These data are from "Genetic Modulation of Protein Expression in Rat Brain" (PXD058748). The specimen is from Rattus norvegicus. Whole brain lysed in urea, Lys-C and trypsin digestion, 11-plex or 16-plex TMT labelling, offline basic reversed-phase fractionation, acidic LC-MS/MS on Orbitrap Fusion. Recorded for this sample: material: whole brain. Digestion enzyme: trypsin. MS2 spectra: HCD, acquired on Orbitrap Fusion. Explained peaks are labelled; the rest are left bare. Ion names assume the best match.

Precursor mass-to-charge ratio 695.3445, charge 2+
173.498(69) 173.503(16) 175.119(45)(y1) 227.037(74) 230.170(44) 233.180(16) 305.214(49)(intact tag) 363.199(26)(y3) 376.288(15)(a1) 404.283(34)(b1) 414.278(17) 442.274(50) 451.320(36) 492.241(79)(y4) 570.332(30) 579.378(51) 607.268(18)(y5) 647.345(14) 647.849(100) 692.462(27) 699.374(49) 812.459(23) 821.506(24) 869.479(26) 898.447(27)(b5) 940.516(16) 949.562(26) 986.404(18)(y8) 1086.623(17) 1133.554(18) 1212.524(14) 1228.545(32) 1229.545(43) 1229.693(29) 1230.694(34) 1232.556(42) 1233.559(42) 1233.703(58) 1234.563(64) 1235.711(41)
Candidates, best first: {"(tmtpro)-VYSEDETSR": 0.99}
Formula: C52[13C]7H93N13[15N]2O23
Matched intensity: 21%
Bond coverage: 5 of 8
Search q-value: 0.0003
Protein match: Growth factor receptor-bound protein 14 (Grb14, O88900)
Protein positions: 110-118
Measured neutral mass: 1388.674 Da
Residues the ladder does not order: Y2-E4, T7-S8